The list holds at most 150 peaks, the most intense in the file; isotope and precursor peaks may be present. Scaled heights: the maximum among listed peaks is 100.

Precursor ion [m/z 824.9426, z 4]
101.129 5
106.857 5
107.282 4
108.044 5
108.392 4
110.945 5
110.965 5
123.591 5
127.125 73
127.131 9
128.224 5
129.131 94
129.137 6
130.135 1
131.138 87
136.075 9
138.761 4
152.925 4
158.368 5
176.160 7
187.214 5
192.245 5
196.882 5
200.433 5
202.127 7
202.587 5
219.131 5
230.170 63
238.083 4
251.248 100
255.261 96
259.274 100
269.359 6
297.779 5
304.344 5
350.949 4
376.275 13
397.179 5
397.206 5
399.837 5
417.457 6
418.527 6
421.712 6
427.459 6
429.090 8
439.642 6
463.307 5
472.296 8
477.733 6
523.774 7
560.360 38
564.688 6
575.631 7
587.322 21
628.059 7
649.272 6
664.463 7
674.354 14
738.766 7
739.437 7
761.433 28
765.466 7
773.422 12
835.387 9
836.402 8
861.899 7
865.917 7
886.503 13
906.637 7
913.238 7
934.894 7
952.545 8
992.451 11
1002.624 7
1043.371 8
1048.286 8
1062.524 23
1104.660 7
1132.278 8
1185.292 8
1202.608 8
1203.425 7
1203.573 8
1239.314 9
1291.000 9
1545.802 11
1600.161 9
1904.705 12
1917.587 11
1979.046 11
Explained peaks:
| m/z | ion |
|---|---|
| 129.131 | tag reporter |
| 131.138 | tag reporter |
| 127.125 | tag reporter |
| 230.170 | intact tag |
| 560.360 | y3 |
| 761.433 | y5 |
| 1062.524 | y8 |
| 587.322 | b3 |
| 674.354 | b4 |
| 376.275 | y1 |
| 886.503 | b6 |
| 773.422 | b5 |
| 127.131 | tag reporter |
| 136.075 | Imm-Y |
| 472.296 | b2 |
| 129.137 | tag reporter |
| 463.307 | y2 |
| 130.135 | tag reporter |
Matches:
1. (tmt)-LEDSVLK(tmt)EVDDYTIRGEDSNPSK(tmt): 90%
PTMs: a TMT 6/10/11-plex tag on the N-terminus, a TMT 6/10/11-plex tag on K7 and a TMT 6/10/11-plex tag on K23
Elemental formula: C134[13C]12H237N32[15N]3O50
Calculated monoisotopic mass: 3295.7392 Da
Mass error: +0.6 ppm
Matched intensity: 41%
Bonds covered: 10 of 22
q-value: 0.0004
Protein match: Rootletin (MGAL_10B030738, A0A8B6DTX0)

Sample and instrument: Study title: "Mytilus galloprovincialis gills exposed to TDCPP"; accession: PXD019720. Biological source: Mytilus galloprovincialis. Sample details: run type: fraction series; material: gills; mixed conditions: control, solvent control (acetone) and TDCPP 10 µg/L at 7 and 28 days; extract: high pH reversed-phase peptide fraction; fraction: fraction 3. enzyme=trypsin. Spectrometer: LTQ Orbitrap Elite.